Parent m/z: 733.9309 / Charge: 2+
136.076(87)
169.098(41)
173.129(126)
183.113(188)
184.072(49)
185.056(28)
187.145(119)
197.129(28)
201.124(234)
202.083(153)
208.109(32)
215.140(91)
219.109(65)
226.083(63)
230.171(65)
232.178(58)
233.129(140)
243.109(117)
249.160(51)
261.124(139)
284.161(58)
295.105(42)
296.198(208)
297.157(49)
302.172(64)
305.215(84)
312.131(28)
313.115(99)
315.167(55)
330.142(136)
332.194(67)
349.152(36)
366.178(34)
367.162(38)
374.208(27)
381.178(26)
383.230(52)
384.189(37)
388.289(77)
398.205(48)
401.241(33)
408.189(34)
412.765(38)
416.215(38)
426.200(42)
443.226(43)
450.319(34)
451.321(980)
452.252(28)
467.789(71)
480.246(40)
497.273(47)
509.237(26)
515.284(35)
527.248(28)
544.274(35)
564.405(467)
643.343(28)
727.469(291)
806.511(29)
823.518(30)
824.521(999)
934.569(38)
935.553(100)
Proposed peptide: VTLSNQPYIK[+304.2071]
Confidence: 0.99
Theoretical neutral mass: 1465.8465 Da
Precursor mass error: +0.5 ppm
Matched intensity: 80%
Cleavages seen: 7 of 9
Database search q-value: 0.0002
Source protein: Thy-1 membrane glycoprotein (Thy1, P01831)
Protein positions: 79-88
Identified fragments:
136.076 imm Y
173.129 a2
183.113 b2-H2O
184.072 internal SN-H2O
187.145 internal TL-CO
197.129 internal TL-H2O
201.124 b2
202.083 internal SN
215.140 internal TL
233.129 internal PY-CO
243.109 internal NQ
261.124 internal PY
284.161 internal TLS-H2O
296.198 b3-H2O
297.157 internal LSN-H2O
302.172 internal TLS
305.215 whole tag
312.131 internal SNQ-H2O
315.167 internal LSN
330.142 internal SNQ
374.208 internal PYI
383.230 b4-H2O
401.241 b4
416.215 internal TLSN
443.226 internal LSNQ
451.321 y1
497.273 b5-H2O
515.284 b5
564.405 y2
643.343 b6
727.469 y3
806.511 y4-H2O
824.521 y4
935.553 y5-NH3

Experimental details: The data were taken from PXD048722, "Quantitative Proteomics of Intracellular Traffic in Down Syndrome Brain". Sample from Mus musculus. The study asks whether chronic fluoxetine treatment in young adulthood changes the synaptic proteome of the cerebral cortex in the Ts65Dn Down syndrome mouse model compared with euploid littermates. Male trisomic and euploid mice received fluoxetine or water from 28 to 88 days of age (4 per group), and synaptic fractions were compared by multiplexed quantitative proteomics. The protease here was trypsin. The experiment used Orbitrap Fusion as its mass spectrometer.